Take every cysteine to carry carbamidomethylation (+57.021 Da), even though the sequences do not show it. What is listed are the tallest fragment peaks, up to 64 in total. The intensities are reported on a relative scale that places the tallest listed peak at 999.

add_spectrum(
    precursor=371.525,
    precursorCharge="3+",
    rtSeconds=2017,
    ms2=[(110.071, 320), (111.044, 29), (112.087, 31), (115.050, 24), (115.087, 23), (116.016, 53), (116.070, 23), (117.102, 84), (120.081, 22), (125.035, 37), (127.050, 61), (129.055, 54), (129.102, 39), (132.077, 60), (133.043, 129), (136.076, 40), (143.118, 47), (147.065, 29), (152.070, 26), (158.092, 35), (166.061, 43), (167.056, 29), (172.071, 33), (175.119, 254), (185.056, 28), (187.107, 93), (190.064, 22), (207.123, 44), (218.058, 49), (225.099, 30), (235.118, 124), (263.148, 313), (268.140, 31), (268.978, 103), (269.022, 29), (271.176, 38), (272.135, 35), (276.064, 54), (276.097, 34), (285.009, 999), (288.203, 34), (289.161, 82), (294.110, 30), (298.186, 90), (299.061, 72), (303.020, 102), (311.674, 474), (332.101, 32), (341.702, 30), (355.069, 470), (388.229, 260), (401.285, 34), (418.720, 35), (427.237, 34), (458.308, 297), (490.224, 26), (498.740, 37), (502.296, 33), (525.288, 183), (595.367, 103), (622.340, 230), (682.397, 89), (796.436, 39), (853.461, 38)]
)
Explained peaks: 175.119 (y1 +R), 288.203 (y2 +I), 401.285 (y3 +L), 458.308 (y4 +G), 595.367 (y5 +H), 298.186 (y5^2+), 682.397 (y6 +S), 341.702 (y6^2+), 796.436 (y7 +N), 853.461 (y8 +G), 427.237 (y8^2+), 158.092 (y1-17), 271.176 (y2-17), 418.720 (y8-17^2+), 498.740 (y9-17^2+), 332.101 (int(CGN)), 110.071 (immonium H), 112.087 (immonium R-17), 133.043 (immonium C(cam))
Proposed peptide: VCGNSHGLIR
Match confidence: very high
PTMs: only the fixed ones
Share of listed intensity explained: 27%
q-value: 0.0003
Measured neutral mass: 1111.553 Da
Order taken from the database: V1-C2

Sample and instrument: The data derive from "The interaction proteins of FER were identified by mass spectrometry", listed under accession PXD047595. Organism(s): Arabidopsis thaliana. The sample: genotype: FER-GFP transgenic; treatment: FER-GFP pull-down. The digestion used trypsin. Which instrument and fragmentation? Q Exactive Plus and HCD.